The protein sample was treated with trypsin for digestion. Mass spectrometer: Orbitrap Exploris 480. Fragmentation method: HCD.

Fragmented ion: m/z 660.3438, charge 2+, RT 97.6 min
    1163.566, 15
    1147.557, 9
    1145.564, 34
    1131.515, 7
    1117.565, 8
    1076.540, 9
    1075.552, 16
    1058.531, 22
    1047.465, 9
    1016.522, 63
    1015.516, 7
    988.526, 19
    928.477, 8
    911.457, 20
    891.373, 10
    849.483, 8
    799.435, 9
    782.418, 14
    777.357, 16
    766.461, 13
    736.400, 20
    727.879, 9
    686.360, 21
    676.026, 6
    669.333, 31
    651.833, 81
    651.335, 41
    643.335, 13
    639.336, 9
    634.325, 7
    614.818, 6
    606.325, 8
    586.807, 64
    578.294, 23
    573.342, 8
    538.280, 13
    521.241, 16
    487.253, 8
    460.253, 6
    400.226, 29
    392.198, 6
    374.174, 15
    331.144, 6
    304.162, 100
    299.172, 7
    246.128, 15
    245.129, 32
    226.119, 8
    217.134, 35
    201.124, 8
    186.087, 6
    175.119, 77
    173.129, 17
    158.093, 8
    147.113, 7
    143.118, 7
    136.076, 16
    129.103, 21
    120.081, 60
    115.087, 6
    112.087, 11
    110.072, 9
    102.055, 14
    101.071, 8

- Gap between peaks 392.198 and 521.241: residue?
  Subtraction gives 129.043, which matches the residue mass of glutamate (E) (129.043).

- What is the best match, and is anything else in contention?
  FPFELPREER
Est. probability: 0.99

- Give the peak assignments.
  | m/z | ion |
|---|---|
| 102.055 | E immonium |
| 112.087 | R-NH3 immonium |
| 120.081 | F immonium |
| 158.093 | y1-NH3 |
| 175.119 | y1 |
| 217.134 | a2 |
| 245.129 | b2 |
| 304.162 | y2 |
| 374.174 | int PFE |
| 392.198 | b3 |
| 400.226 | y6(2+) |
| 487.253 | int PFEL |
| 521.241 | b4 |
| 538.280 | y8(2+) |
| 578.294 | y9-NH3(2+) |
| 586.807 | y9(2+) |
| 606.325 | a5 |
| 634.325 | b5 |
| 651.335 | parent-H2O(2+) |
| 651.833 | parent-NH3(2+) |
| 669.333 | y5-NH3 |
| 686.360 | y5 |
| 782.418 | y6-NH3 |
| 911.457 | y7-NH3 |
| 988.526 | a8 |
| 1016.522 | b8 |
| 1058.531 | y8-NH3 |
| 1075.552 | y8 |
| 1117.565 | a9 |
| 1145.564 | b9 |

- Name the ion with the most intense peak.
  At m/z 304.162 the ion is y2, which denotes the last 2 residues (ER), charge 1+.